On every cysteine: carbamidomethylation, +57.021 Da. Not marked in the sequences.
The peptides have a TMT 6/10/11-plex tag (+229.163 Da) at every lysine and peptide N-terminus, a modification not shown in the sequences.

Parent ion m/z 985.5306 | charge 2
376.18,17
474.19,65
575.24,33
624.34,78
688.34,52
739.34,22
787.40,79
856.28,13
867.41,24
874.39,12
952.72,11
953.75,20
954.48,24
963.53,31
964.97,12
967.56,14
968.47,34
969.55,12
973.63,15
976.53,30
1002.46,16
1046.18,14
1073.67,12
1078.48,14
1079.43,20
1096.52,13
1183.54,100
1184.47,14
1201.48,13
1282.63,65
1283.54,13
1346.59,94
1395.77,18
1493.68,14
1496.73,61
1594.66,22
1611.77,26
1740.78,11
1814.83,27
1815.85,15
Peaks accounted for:
m/z 1183.54: y8
m/z 1346.59: b10
m/z 787.40: b5
m/z 624.34: y3
m/z 1282.63: y9
m/z 474.19: b2
m/z 1496.73: y11
m/z 688.34: b4
m/z 968.47: y6
m/z 575.24: b3
m/z 976.53: p-H2O++
m/z 1611.77: y12
m/z 867.41: y5
m/z 739.34: y4
m/z 1594.66: b12
m/z 1079.43: y7-NH3
m/z 1395.77: y10
m/z 376.18: y1
m/z 1002.46: b7
m/z 1493.68: b11
m/z 1078.48: y7-H2O
m/z 1184.47: y8 iso1
m/z 1283.54: y9 iso1
m/z 1096.52: y7
m/z 969.55: y6 iso1
m/z 874.39: b6
Proposed peptides:
1) EDTIVSQTQDFTK: 99%
Mods: only the fixed ones
Chemical formula: C80[13C]8H142N18[15N]2O30
Error: +2.9 ppm
Cleavages seen: 12 of 12
Protein: Platelet endothelial cell adhesion molecule (PECAM1, P16284)
Residues: 362-374
Order not fixed by the main ion series: none

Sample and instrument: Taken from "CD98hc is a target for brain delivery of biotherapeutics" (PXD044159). The sample comes from Homo sapiens. The peptides result from digestion with trypsin. Mass spectrometer Orbitrap Fusion, fragmentation CID. Expect fragment mass errors of up to 0.5 m/z.